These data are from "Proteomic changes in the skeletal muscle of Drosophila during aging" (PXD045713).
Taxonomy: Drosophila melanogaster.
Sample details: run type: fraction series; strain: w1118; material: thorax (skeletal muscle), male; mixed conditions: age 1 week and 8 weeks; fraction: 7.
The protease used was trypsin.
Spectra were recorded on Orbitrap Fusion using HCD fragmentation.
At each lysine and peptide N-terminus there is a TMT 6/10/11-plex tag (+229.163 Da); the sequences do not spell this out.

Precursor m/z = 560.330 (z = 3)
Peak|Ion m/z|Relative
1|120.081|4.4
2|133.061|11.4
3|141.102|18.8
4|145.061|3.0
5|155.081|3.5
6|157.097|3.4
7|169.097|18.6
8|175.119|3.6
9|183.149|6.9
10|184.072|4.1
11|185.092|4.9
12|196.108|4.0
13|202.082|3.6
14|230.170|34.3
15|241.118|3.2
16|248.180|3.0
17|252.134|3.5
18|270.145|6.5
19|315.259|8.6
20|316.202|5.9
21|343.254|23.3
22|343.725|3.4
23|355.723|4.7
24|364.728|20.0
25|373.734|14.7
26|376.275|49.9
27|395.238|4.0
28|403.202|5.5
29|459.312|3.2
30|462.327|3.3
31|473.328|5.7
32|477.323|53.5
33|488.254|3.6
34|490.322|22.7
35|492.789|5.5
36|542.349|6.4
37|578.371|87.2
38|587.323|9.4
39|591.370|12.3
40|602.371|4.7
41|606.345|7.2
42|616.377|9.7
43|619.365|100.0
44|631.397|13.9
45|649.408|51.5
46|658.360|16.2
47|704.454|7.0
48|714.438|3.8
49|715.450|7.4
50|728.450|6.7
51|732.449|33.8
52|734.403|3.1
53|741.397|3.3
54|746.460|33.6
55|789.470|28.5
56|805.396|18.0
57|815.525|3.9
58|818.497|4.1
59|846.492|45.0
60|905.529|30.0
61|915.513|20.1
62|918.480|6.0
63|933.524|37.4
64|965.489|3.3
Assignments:
376.275 y1
477.323 y2
578.371 y3
649.408 y4
746.460 y5
373.734 y5++
343.254 b1
490.322 b2
619.365 b3
732.449 b4
789.470 b5
846.492 b6
933.524 b7
459.312 y2-H2O
631.397 y4-H2O
316.202 y4-H2O++
728.450 y5-H2O
364.728 y5-H2O++
714.438 b4-H2O
915.513 b7-H2O
315.259 a1
462.327 a2
591.370 a3
704.454 a4
818.497 a6
905.529 a7
141.102 int PA-CO
145.061 int GS
157.097 int SP-CO
169.097 int PA
184.072 int GGS-H2O
185.092 int SP
202.082 int GGS
252.134 int PAT-H2O
270.145 int PAT
120.081 F immonium
230.170 tag ion
Peptide call: LFEIGGSPATTK (99%)
Mods: only the fixed ones
Matched intensity: 83%
Bond coverage: 11 of 11
From protein: Serine/threonine-protein phosphatase 2B catalytic subunit 3 (CanA-14F, Q9VXF1)
Protein positions: 175-186
Species: Drosophila melanogaster
Observed mass: 1677.968 Da